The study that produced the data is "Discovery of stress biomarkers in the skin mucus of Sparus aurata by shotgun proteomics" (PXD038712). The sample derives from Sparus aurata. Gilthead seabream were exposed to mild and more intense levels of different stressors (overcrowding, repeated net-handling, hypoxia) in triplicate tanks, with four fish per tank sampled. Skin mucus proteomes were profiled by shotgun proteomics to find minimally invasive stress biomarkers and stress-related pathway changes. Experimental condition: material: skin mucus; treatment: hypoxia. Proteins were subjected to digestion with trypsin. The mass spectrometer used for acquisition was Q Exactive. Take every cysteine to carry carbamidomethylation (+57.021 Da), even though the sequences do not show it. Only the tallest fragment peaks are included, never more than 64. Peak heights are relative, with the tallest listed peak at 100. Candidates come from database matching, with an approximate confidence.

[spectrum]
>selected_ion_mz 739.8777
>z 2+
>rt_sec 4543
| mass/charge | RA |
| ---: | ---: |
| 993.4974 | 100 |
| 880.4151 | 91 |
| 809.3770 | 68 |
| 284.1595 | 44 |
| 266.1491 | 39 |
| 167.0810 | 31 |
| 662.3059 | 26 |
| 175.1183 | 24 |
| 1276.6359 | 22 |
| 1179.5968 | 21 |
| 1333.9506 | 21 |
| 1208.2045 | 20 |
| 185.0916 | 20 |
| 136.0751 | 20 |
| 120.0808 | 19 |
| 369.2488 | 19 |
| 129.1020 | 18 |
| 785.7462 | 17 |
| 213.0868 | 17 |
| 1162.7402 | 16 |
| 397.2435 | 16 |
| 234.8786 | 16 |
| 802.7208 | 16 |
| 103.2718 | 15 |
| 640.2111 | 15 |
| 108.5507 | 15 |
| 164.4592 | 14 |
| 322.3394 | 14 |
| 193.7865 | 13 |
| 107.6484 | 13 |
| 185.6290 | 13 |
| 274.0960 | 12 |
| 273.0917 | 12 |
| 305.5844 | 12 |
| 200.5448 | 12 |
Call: TTPSVIAFTAEGER
Conf.: near certain, 99%
Other possibilities: none
Elemental formula: C64H103N17O23
Monoisotopic mass: 1477.7413 Da
Intensity explained: 54%
Bonds covered: 6 of 13
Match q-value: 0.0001
Precursor neutral mass: 1477.741 Da
Stretches of unproven order: T1-P3, S4-V5, T9-E13
Peak labels: 120.0808: Imm-F, 175.1183: y1, 185.0916: b2-18, 266.1491: internal PSV-18, 284.1595: internal PSV, 397.2435: internal PSVI, 662.3059: y6, 809.3770: y7, 880.4151: y8, 993.4974: y9, 1179.5968: y11